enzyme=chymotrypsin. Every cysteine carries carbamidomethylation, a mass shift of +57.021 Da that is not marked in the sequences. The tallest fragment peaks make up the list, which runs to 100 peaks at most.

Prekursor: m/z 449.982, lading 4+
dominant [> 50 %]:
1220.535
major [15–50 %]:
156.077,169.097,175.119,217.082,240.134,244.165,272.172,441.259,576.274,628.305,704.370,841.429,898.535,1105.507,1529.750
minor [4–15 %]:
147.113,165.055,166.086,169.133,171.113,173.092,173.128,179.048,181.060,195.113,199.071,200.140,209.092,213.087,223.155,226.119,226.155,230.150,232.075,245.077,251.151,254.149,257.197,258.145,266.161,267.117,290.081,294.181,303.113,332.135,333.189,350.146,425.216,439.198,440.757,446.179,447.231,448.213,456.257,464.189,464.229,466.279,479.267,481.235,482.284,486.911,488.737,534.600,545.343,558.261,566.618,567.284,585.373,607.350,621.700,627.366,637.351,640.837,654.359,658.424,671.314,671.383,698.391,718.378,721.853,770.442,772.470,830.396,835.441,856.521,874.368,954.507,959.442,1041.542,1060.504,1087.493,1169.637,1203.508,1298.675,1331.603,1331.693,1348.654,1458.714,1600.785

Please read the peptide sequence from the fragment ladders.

At charge 4+, a precursor m/z of 449.982 gives a neutral mass of 1795.899 Da.

y ions read from the C-terminal end; the starting point is water plus a proton (19.018):
y1 175.119: +156.101 = R
y3 333.189: +158.070 = perhaps A + S, or G + T (order unknown)
y4 447.231: +114.042 = N
y5 576.274: +129.043 = E
y6 704.370: +128.096 = K
y7 841.429: +137.059 = H
y8 954.507: +113.078 = L/I
y9 1041.542: +87.035 = S
y10 1169.637: +128.095 = K
y11 1298.675: +129.038 = E
y12 1458.714: +160.039 = C(+57.02)
y13 1529.750: +71.036 = A
y14 1600.785: +71.035 = A
Gap from the last y ion to MH+: 196.12 = perhaps P + V (order unknown)

Partial sequence: [196.12 Da]AACEKSLHKEN[158.070 Da]R. Each L may be isoleucine.

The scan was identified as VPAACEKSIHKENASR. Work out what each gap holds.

VP weighs 196.121, for the gap of 196.12.
AS weighs 158.069, for the gap of 158.070.
Whole peptide: calculated 1795.900 Da, measured 1795.899.

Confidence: 0.99
Ions assigned: a2+ = 169.133 | y1+ = 175.119 | internal PAA = 240.134 | internal AAC = 303.113 | y3+ = 333.189 | y15++++ = 425.216 | y4+ = 447.231 | internal KSIH = 466.279 | y12+++ = 486.911 | y5-H2O+ = 558.261 | y15+++ = 566.618 | y5+ = 576.274 | y11-H2O++ = 640.837 | y6+ = 704.370 | y7+ = 841.429 | y8+ = 954.507 | y9+ = 1041.542 | y10+ = 1169.637 | y11+ = 1298.675 | y12+ = 1458.714 | y13+ = 1529.750 | y14+ = 1600.785